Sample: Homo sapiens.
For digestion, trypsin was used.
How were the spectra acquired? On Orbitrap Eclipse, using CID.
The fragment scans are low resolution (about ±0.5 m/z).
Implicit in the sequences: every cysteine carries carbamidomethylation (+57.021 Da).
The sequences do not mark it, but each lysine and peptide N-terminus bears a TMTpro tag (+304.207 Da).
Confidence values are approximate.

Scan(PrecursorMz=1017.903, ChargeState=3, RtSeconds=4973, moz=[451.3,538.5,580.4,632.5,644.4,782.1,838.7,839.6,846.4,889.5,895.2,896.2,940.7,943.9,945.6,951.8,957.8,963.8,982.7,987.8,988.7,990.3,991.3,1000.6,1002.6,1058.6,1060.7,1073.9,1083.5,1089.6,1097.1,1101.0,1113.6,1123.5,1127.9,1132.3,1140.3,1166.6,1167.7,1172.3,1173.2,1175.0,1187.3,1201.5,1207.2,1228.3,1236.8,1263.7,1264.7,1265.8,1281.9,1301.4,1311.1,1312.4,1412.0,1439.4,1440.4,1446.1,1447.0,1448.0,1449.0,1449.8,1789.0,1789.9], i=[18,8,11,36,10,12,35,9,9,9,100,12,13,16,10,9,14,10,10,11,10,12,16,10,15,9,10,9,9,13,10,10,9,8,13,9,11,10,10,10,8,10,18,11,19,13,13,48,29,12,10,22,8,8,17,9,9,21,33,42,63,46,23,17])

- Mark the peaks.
  - 895.2: b14^2+
- 1263.7: y8
- 632.5: y8^2+
- 838.7: b13^2+
- 1264.7: y8 13C
- 1789.0: b14
- 1301.4: b21^2+
- 1187.3: b19^2+
- 451.3: y1
- 1789.9: b14 13C
- 943.9: b15^2+
- 1236.8: b20^2+
- 940.7: y5
- 782.1: b12^2+
- 580.4: y2
- 1166.6: y7
- 1281.9: y20^2+
- 1113.6: b18^2+

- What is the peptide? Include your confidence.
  {"NASMFVNRPALGILPPENFVEK": 0.99}

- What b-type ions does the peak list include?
  b12, b13, b14, b15, b18, b19, b20 and b21.

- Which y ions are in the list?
  y1, y2, y5, y7, y8 and y20.

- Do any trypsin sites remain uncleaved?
  No site was missed.

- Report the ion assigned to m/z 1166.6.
  Assignment for m/z 1166.6: y7, i.e. the last 7 residues (PENFVEK), charge 1+.